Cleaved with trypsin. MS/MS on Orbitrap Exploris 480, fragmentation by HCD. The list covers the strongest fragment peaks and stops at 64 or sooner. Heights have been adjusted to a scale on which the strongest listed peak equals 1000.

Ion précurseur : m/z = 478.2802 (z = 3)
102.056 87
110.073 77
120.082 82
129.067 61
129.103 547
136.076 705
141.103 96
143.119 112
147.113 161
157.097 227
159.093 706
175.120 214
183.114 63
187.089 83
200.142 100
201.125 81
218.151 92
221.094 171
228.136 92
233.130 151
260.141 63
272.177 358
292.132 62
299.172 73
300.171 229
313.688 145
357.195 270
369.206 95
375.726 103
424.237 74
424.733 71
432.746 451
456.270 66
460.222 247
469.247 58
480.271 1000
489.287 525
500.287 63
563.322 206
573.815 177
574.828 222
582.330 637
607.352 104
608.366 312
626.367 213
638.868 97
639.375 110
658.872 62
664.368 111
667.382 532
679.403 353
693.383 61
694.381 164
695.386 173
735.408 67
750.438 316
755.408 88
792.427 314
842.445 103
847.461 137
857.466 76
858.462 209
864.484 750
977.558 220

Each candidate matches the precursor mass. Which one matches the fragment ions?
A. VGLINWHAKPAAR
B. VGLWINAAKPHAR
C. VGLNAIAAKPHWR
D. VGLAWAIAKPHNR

Option: B; peptide: VGLWINAAKPHAR.

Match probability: 99%
Fragment assignments: 175.120 [y1]; 480.271 [y4]; 608.366 [y5]; 679.403 [y6]; 750.438 [y7]; 375.726 [y7^2]; 864.484 [y8]; 432.746 [y8^2]; 977.558 [y9]; 489.287 [y9^2]; 582.330 [y10^2]; 638.868 [y11^2]; 667.382 [y12^2]; 157.097 [b2]; 847.461 [y8-NH3]; 424.237 [y8-NH3^2]; 573.815 [y10-NH3^2]; 658.872 [y12-NH3^2]; 129.103 [a2]; 200.142 [int. AK]; 228.136 [int. IN]; 272.177 [int. LW-CO]; 299.172 [int. INA]; 300.171 [int. LW]; 357.195 [int. GLW]; 110.073 [H immonium]; 159.093 [W immonium]; 639.375 [y11^2+i]